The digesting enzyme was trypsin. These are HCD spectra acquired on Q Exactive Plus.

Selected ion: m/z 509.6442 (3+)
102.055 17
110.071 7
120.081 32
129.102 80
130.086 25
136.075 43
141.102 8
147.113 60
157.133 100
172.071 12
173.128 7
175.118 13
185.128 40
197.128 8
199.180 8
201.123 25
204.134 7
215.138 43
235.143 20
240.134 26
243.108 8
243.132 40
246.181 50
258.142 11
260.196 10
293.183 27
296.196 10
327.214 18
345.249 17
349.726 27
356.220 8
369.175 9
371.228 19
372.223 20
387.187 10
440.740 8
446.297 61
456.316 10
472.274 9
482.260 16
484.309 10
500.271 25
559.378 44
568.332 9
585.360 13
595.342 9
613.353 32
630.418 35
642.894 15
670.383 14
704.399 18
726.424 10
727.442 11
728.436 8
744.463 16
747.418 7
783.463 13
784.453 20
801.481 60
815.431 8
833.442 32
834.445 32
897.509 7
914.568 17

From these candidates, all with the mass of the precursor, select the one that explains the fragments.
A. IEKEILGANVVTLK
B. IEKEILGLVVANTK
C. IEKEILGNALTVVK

Choice C, IEKEILGNALTVVK.

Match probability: 99%
Fragment assignments: 157.133 internal AL-CO; 129.102 y1-H2O; 446.297 y4; 147.113 y1; 801.481 y8; 246.181 y2; 559.378 y5; 215.138 a2; 243.132 b2; 185.128 internal AL; 630.418 y6; 613.353 b5; 240.134 internal EK-H2O; 130.086 y1-NH3; 500.271 b4; 201.123 internal TV; 784.453 y8-NH3; 371.228 b3; 102.055 E immonium; 914.568 y9; 345.249 y3; 744.463 y7; 482.260 b4-H2O; 642.894 y12^2; 783.463 b7; 585.360 a5; 172.071 internal GN; 258.142 internal EK; 727.442 y7-NH3; 387.187 internal EKE; 484.309 internal KEIL; 595.342 b5-H2O; 472.274 a4; 369.175 internal EKE-H2O; 243.108 internal GNA; 440.740 b8-NH3^2; 356.220 internal EIL; 173.128 y3^2; 897.509 b8